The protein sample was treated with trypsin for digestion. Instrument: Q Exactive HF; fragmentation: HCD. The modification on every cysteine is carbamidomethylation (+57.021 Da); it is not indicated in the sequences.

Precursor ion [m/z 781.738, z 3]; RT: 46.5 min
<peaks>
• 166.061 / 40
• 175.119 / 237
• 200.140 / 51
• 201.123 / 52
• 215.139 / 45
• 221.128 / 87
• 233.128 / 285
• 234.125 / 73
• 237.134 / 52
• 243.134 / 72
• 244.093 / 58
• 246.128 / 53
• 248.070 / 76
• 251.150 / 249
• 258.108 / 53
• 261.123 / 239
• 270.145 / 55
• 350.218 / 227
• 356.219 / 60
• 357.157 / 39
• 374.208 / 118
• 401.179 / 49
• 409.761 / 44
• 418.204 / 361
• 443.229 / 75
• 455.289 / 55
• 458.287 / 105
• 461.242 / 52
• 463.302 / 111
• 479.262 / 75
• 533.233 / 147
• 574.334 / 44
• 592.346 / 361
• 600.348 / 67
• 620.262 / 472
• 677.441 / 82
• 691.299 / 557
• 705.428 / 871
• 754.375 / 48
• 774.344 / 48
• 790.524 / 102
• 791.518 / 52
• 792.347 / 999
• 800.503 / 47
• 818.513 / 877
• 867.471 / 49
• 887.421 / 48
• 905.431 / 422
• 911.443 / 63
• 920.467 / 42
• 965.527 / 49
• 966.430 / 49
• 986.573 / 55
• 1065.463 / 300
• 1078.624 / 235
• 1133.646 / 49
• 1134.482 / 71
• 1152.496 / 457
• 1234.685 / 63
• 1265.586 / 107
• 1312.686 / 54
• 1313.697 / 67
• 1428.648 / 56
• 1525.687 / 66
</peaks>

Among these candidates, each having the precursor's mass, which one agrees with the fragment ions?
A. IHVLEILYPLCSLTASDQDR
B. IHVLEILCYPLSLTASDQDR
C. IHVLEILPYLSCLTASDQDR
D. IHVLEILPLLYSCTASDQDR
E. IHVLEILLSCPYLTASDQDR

The answer is C. The matched b and y ions number 18 for A, 15 for B, 21 for C, 16 for D and 15 for E.

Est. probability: 99%
Peak identities: y1 = 175.119, y3 = 418.204, y4 = 533.233, y5 = 620.262, y6 = 691.299, y7 = 792.347, y8 = 905.431, y9 = 1065.463, y10 = 1152.496, y11 = 1265.586, y12 = 1428.648, y13 = 1525.687, b2 = 251.150, b3 = 350.218, b4 = 463.302, b5 = 592.346, b6 = 705.428, b7 = 818.513, b7^2 = 409.761, b8^2 = 458.287, b9 = 1078.624, y3-17 = 401.179, y7-18 = 774.344, y8-18 = 887.421, y10-18 = 1134.482, b5-18 = 574.334, b7-18 = 800.503, internal-LS = 201.123, internal-LT = 215.139, internal-PY-28 = 233.128, internal-HV = 237.134, internal-LE = 243.134, internal-DQ = 244.093, internal-SC = 248.070, internal-PY = 261.123, internal-LEI = 356.219, internal-LPY = 374.208, internal-VLEI = 455.289, internal-PYLS = 461.242, internal-HVLE = 479.262